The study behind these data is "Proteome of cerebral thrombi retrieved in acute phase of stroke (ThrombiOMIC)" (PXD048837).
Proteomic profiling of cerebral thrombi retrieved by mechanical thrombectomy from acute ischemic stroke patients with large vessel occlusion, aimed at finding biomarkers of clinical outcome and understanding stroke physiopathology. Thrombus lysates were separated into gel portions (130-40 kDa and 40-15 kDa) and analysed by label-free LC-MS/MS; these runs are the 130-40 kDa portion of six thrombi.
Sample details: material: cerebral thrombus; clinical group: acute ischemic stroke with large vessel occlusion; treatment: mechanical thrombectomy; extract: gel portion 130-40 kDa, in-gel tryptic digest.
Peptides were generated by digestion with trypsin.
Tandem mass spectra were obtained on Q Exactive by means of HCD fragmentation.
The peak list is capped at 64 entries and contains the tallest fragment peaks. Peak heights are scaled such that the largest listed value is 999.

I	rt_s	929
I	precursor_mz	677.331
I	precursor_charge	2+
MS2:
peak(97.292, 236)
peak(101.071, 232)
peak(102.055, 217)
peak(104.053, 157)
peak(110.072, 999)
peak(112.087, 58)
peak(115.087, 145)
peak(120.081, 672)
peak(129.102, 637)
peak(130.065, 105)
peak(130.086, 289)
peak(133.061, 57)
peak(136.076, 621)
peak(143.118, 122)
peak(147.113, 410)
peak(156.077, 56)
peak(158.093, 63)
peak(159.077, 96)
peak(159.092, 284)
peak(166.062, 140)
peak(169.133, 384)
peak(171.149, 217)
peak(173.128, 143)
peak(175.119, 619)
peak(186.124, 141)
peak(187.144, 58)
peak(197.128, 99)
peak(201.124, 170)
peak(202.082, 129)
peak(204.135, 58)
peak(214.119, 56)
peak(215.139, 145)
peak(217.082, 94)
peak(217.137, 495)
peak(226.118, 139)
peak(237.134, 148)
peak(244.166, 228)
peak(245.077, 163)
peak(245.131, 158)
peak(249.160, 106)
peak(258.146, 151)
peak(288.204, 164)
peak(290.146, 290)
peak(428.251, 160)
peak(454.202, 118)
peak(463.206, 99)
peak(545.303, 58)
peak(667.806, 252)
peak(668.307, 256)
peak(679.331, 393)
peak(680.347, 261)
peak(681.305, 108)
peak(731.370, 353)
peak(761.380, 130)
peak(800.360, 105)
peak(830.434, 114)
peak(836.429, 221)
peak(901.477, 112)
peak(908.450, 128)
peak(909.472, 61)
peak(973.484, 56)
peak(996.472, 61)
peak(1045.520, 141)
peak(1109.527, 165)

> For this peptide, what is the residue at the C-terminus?
K, lysine.

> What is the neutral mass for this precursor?
1352.647 Da; that is (m/z − 1.00728) times 2.

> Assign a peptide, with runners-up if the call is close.
IMNSFSVM[Oxidation]PSPK
How sure: 0.99

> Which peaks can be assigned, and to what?
147.113	y1
244.166	y2
428.251	y4
761.380	y7
908.450	y8
1109.527	y10
245.131	b2
129.102	y1-H2O
130.086	y1-NH3
217.137	a2
104.053	immonium M
120.081	immonium F

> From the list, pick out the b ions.
b2.

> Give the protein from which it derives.
Tubulin beta-1 chain (TUBB1, Q9H4B7), residues 163 to 174.

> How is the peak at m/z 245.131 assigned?
What appears at m/z 245.131 is b2, namely the first 2 residues (IM), charge 1+.